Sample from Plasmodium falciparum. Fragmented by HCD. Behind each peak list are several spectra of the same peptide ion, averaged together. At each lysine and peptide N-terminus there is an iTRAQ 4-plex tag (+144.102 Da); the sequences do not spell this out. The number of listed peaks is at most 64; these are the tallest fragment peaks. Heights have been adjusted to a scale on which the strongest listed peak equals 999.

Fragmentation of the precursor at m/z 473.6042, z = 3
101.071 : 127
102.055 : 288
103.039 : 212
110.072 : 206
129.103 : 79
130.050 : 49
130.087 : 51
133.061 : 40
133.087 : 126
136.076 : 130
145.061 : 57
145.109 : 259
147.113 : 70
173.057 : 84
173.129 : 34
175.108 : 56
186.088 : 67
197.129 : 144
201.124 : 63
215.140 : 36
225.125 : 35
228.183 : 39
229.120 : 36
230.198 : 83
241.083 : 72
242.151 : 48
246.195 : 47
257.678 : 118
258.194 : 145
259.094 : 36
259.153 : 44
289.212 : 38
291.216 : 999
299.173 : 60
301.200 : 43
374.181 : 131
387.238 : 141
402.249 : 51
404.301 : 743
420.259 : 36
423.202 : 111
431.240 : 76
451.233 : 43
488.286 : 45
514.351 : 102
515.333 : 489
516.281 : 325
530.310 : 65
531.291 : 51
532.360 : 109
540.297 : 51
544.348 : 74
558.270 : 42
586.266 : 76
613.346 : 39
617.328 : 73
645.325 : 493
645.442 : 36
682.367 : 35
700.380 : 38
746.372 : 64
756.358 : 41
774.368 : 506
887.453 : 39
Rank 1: IEEEELQLK
How sure: 0.99
Alternative assignments: none
PTMs: only the fixed ones | Chemical formula: C57[13C]6H107N13[15N]2O21 | Calculated mass: 1417.7908 Da | Matched intensity: 65% | Bond coverage: 8 of 8 | Residues whose order the peaks leave open: none
Assignments:
101.071 : 127 <imm Q>
102.055 : 288 <imm E>
103.039 : 212 <unassigned>
110.072 : 206 <unassigned>
129.103 : 79 <unassigned>
130.050 : 49 <unassigned>
130.087 : 51 <unassigned>
133.061 : 40 <unassigned>
133.087 : 126 <unassigned>
136.076 : 130 <unassigned>
145.061 : 57 <unassigned>
145.109 : 259 <cleaved tag>
147.113 : 70 <unassigned>
173.057 : 84 <unassigned>
173.129 : 34 <unassigned>
175.108 : 56 <unassigned>
186.088 : 67 <unassigned>
197.129 : 144 <unassigned>
201.124 : 63 <unassigned>
215.140 : 36 <unassigned>
225.125 : 35 <unassigned>
228.183 : 39 <unassigned>
229.120 : 36 <unassigned>
230.198 : 83 <a1>
241.083 : 72 <int(EE-H2O)>
242.151 : 48 <int(LQ)>
246.195 : 47 <unassigned>
257.678 : 118 <unassigned>
258.194 : 145 <b1>
259.094 : 36 <int(EE)>
259.153 : 44 <unassigned>
289.212 : 38 <unassigned>
291.216 : 999 <y1>
299.173 : 60 <unassigned>
301.200 : 43 <unassigned>
374.181 : 131 <unassigned>
387.238 : 141 <b2>
402.249 : 51 <unassigned>
404.301 : 743 <y2>
420.259 : 36 <unassigned>
423.202 : 111 <unassigned>
431.240 : 76 <unassigned>
451.233 : 43 <unassigned>
488.286 : 45 <a3>
514.351 : 102 <y3-H2O>
515.333 : 489 <y3-NH3>
516.281 : 325 <b3>
530.310 : 65 <unassigned>
531.291 : 51 <unassigned>
532.360 : 109 <y3>
540.297 : 51 <unassigned>
544.348 : 74 <unassigned>
558.270 : 42 <unassigned>
586.266 : 76 <unassigned>
613.346 : 39 <unassigned>
617.328 : 73 <a4>
645.325 : 493 <b4>
645.442 : 36 <y4>
682.367 : 35 <unassigned>
700.380 : 38 <unassigned>
746.372 : 64 <a5>
756.358 : 41 <b5-H2O>
774.368 : 506 <b5>
887.453 : 39 <b6>